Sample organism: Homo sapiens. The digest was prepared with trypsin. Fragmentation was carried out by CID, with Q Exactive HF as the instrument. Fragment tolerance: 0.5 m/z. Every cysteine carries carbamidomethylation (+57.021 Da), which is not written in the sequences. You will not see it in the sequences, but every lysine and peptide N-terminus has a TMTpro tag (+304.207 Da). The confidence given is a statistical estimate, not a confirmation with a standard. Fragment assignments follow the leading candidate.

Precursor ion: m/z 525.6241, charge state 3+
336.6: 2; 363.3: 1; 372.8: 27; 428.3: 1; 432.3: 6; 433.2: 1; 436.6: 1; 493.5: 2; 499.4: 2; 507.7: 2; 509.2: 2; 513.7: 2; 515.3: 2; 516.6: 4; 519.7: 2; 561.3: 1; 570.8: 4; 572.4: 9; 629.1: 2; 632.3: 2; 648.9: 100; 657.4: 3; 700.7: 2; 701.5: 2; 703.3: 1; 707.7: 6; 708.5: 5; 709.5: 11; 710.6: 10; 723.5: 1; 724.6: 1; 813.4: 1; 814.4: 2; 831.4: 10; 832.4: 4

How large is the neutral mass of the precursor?
1573.850 Da, calculated as (m/z − 1.00728) × 3.

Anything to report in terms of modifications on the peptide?
None to report.

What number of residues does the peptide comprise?
The peptide is 12 residues long.

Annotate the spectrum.
| m/z | ion |
|---|---|
| 432.3 | y_4 |
| 831.4 | y_8 |
| 372.8 | b_4^2+ |
| 507.7 | b_7^2+ +QAA |
| 572.4 | b_8^2+ +E |
| 657.4 | b_10^2+ +IG |
| 814.4 | y_8-NH3 |
| 515.3 | b_2-NH3 |
| 519.7 | p-H2O^3+ |
| 433.2 | y_4 isotope |
| 832.4 | y_8 isotope |

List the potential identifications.
RAPDQAAEIGSR
Posterior probability: 99%

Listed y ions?
y4 and y8.

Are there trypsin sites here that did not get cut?
1 altogether: after R1.

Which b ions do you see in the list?
b4, b7, b8 and b10.

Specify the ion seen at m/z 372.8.
Peak at m/z 372.8, assigned b_4^2+: the first 4 residues (RAPD), charge 2+.